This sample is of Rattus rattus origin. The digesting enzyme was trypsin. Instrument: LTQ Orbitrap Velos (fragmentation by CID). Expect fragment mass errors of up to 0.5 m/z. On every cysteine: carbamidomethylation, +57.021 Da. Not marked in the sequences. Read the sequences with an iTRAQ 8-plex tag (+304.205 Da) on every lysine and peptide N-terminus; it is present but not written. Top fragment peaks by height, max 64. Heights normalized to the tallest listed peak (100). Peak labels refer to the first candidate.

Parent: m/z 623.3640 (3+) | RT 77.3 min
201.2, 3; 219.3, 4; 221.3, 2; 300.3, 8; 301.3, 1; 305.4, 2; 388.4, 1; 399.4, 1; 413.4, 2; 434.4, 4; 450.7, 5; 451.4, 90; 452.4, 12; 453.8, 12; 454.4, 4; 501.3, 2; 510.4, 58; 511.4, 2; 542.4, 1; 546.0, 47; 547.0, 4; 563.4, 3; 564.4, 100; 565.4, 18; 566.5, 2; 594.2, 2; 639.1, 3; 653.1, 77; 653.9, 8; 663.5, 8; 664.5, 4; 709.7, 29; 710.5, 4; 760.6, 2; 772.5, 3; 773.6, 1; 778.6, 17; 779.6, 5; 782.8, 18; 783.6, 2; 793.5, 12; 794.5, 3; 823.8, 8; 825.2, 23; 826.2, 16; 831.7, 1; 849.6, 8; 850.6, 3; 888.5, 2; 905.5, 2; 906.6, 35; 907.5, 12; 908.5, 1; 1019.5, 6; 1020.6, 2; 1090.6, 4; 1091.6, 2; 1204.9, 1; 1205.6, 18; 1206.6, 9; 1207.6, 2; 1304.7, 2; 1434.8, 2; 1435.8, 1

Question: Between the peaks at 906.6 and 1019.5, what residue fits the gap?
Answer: The difference is 112.9, which corresponds to leucine or isoleucine (L/I), residue mass 113.1.

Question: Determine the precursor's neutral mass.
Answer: Using (m/z − 1.00728) × 3, the mass is 1867.070 Da.

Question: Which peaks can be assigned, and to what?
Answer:
451.4,y1
452.4,y1 13C
453.8,b5++
510.4,b6++
546.0,b7++
564.4,y2
565.4,y2 13C
653.1,b9++
663.5,y3
709.7,b10++
778.6,y4
779.6,y4 13C
793.5,b4
794.5,b4 13C
849.6,y5
850.6,y5 13C
906.6,b5
907.5,b5 13C
1019.5,b6
1020.6,b6 13C
1090.6,b7
1091.6,b7 13C
1205.6,b8
1206.6,b8 13C

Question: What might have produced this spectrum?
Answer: ETEEILADVLK (confidence 99%)

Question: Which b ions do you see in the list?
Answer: b4, b5, b6, b7, b8, b9 and b10.